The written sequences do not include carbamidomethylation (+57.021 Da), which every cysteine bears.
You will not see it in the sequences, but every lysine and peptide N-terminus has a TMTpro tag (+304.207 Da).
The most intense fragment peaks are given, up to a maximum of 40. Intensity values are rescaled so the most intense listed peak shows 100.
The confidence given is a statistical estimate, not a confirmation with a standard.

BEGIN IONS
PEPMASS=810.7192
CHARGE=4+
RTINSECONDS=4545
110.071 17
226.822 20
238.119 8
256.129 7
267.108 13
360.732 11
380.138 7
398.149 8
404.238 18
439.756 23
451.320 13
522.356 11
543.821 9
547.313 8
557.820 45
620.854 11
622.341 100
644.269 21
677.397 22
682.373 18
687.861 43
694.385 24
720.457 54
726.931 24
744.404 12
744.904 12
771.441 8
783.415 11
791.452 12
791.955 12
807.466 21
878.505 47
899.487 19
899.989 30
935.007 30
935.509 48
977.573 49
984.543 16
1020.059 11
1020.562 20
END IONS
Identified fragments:
ion	m/z
internal APS-H2O	238.119
internal APS	256.129
y(4)(2+)	360.732
y(1)	451.320
y(2)	522.356
b(6)(2+)	620.854
b(7)(2+)	677.397
y(4)	720.457
b(8)(2+)	726.931
b(9)(2+)	791.452
b(9)(2+) M+1	791.955
b(11)(2+)	899.487
b(11)(2+) M+1	899.989
b(12)(2+)	935.007
b(12)(2+) M+1	935.509
b(13)(2+)	984.543
b(14)(2+)	1020.059
b(14)(2+) M+1	1020.562
Best hit: KTSGEELVETDAVAPSAILPTAK (very strong, 99%)
Modified residues: only the fixed ones | Elemental formula: C125[13C]21H246N28[15N]6O46 | Mass error: -0.2 ppm | Intensity explained: 40% | Protein match: CDP-D-glucose-4,6-dehydratase (rfbG, Q6MMG6) | Protein positions: 137-159 | Species: Bdellovibrio bacteriovorus | Neutral mass: 3238.848 Da

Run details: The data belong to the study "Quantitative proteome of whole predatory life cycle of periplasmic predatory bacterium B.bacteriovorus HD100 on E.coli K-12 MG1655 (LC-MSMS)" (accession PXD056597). The sample under study is from Bdellovibrio bacteriovorus HD100. Sample conditions: strain: HD100 and K-12 MG1655; material: cell pellet; genotype: wild type; medium: Ca/HEPES buffer. Digestion of the proteins employed trypsin. Data acquired on Orbitrap Fusion Lumos.